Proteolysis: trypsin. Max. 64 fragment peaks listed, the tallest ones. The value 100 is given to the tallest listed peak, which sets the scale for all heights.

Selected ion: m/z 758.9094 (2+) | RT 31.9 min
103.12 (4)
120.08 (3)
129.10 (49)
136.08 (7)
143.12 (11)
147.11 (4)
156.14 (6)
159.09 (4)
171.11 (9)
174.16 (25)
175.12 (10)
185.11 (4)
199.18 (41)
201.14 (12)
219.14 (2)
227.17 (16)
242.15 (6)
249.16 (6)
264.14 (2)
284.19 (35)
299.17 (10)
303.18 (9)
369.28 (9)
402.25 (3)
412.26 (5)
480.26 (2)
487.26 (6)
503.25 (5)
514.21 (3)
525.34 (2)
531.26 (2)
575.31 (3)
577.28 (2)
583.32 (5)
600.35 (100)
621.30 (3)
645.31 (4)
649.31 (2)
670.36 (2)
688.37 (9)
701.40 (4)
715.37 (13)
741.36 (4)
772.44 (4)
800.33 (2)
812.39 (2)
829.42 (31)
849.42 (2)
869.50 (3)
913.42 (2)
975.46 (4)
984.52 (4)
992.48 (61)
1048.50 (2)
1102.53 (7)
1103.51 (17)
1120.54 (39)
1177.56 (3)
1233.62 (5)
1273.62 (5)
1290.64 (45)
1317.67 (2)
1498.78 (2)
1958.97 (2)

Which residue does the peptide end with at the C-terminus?
That is arginine (R).

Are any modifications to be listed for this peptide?
Negative.

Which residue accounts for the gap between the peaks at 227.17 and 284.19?
Here the gap is 57.02, a match for glycine (G) with its residue mass of 57.02.

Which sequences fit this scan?
1) LIGLQYNDPTVQR: 0.99

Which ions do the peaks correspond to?
m/z 136.08: immonium Y
m/z 143.12: int(IG-CO)
m/z 171.11: int(IG)
m/z 199.18: a2
m/z 227.17: b2
m/z 284.19: b3
m/z 299.17: int(GLQ)
m/z 303.18: y2
m/z 402.25: y3
m/z 412.26: int(IGLQ)
m/z 525.34: b5
m/z 583.32: y5-NH3
m/z 600.35: y5
m/z 715.37: y6
m/z 812.39: y7-NH3
m/z 829.42: y7
m/z 975.46: y8-NH3
m/z 992.48: y8
m/z 1102.53: y9-H2O
m/z 1103.51: y9-NH3
m/z 1120.54: y9
m/z 1233.62: y10
m/z 1273.62: y11-NH3
m/z 1290.64: y11

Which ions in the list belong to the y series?
y2, y3, y5, y6, y7, y8, y9, y10 and y11.

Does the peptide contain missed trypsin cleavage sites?
None were missed.

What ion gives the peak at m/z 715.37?
At m/z 715.37: y6, corresponding to the last 6 residues (DPTVQR), charge 1+.